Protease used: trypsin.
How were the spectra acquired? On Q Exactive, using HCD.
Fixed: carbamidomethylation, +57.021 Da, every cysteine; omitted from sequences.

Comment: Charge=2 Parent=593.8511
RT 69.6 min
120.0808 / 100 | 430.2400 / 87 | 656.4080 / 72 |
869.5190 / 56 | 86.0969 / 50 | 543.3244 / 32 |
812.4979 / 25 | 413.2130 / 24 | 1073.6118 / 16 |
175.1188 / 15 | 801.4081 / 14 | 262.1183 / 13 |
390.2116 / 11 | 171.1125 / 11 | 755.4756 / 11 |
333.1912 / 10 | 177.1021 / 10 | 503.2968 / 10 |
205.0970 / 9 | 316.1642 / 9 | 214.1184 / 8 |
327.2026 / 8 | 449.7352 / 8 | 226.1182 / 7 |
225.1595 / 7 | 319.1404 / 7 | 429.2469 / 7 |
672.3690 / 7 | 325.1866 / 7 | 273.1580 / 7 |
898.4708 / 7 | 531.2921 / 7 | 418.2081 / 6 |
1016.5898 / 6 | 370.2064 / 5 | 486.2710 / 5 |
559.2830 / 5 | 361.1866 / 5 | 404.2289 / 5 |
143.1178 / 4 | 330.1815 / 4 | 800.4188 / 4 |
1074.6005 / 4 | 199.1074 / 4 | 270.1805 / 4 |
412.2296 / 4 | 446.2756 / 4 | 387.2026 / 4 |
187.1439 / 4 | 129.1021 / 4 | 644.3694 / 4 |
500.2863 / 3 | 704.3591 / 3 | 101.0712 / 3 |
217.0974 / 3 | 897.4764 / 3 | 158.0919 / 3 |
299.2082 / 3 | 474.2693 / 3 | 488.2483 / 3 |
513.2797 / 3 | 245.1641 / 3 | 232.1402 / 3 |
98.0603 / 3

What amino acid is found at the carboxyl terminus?
Arginine, R.

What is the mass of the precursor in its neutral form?
1185.688 Da, calculated as (m/z − 1.00728) × 2.

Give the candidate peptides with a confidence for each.
#1 LGFGGVLIPTGR (prob. 99%)

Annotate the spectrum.
86.10 imm L/I, 120.08 imm F, 143.12 a2, 158.09 y1-17, 171.11 b2, 175.12 y1, 177.10 internal GF-28, 199.11 internal PT, 205.10 internal GF, 214.12 internal GGV, 232.14 y2, 262.12 internal GFG, 270.18 internal GVL, 316.16 y3-17, 319.14 internal GFGG, 327.20 internal GGVL, 333.19 y3, 361.19 internal FGGV, 412.23 y4-18, 413.21 y4-17, 430.24 y4, 500.29 y10-17^2+, 503.30 a6, 513.28 b6-18, 531.29 b6, 543.32 y5, 644.37 b7, 656.41 y6, 755.48 y7, 812.50 y8, 869.52 y9, 1016.59 y10, 1073.61 y11